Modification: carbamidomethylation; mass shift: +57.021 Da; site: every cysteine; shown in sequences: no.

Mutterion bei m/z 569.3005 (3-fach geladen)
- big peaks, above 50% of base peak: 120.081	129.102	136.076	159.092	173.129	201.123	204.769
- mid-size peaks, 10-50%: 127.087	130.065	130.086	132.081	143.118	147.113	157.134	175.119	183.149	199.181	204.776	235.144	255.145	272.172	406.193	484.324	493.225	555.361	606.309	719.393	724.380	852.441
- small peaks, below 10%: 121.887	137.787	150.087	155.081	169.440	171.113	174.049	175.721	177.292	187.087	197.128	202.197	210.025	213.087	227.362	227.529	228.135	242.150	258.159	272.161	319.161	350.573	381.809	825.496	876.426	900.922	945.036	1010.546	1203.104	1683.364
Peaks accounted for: 147.113 y1 +K, 319.161 y3 +GD, 406.193 y4 +S, 493.225 y5 +S, 606.309 y6 +L, 719.393 y7 +L, 201.123 b2 +SL, 272.161 b3 +A, 129.102 y1-H2O, 130.086 y1-NH3, 173.129 a2
ID: SLAVEEASTVLLSSGDK [99%]
Modifications: none
Formula: C72H124N18O29
Monoisotopic mass: 1704.8782 Da
Matched intensity: 33%
Bond coverage: 8 of 16
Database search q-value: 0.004
Neutral mass: 1704.880 Da
Residues whose order the peaks leave open: S1-L2, V4-V10, G15-D16

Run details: Digestion protease: trypsin. Mass spectrometer: Q Exactive.